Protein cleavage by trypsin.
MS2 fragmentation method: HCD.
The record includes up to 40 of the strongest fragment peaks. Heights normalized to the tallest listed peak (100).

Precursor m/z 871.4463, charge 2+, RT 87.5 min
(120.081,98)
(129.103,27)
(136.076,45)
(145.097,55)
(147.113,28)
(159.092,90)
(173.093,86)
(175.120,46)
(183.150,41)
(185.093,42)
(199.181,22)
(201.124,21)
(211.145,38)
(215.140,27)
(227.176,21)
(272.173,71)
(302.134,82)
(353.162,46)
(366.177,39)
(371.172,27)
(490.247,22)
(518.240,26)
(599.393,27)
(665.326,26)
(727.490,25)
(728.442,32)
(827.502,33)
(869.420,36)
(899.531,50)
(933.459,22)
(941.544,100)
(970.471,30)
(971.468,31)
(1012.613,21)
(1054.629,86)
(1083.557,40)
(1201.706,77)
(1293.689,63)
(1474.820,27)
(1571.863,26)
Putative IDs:
  TAEFPILTGFFQNEK (confidence 99%)
Modifications: none
Calculated monoisotopic mass: 1740.8723 Da
Precursor mass error: +3.3 ppm
Intensity explained: 34%
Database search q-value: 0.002
Measured neutral mass: 1740.878 Da
Interpreted peaks: 120.081 imm F; 129.103 y1-18; 145.097 a2; 147.113 y1; 173.093 b2; 302.134 b3; 665.326 y5; 869.420 y7; 970.471 y8; 971.468 y8 isotope; 1083.557 y9; 1293.689 y11